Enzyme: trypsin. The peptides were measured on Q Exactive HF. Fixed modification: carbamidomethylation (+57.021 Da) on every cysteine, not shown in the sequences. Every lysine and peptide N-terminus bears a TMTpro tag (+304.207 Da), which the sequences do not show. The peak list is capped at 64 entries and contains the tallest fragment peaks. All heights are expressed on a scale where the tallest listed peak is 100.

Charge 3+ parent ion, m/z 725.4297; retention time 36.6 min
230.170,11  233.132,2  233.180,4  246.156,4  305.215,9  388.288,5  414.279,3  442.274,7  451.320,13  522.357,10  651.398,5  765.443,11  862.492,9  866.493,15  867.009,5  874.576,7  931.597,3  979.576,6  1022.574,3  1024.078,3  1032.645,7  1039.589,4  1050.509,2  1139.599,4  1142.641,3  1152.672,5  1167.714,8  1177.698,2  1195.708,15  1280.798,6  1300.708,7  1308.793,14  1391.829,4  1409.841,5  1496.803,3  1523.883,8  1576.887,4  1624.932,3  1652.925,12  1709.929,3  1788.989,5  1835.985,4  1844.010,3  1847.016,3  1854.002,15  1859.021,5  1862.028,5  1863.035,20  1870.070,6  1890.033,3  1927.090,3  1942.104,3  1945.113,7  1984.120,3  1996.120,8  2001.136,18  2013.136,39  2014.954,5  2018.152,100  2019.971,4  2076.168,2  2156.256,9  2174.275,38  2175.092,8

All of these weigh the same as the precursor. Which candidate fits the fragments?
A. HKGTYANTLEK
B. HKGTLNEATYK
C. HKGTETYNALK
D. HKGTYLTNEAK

Option D, HKGTYLTNEAK. Matches among the b and y ions: 11 for A, 9 for B, 9 for C and 19 for D.

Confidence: 99%
Peaks accounted for:
mz,ion
305.215,intact tag
414.279,a1
442.274,b1
451.320,y1
522.357,y2
651.398,y3
765.443,y4
862.492,b10 2+
866.493,y5
867.009,y10 2+
874.576,b2
931.597,b3
979.576,y6
1032.645,b4
1142.641,y7
1167.714,a5
1177.698,b5-H2O
1195.708,b5
1280.798,a6
1300.708,y9
1308.793,b6
1391.829,b7-H2O
1409.841,b7
1523.883,b8
1624.932,a9
1652.925,b9
2174.275,prec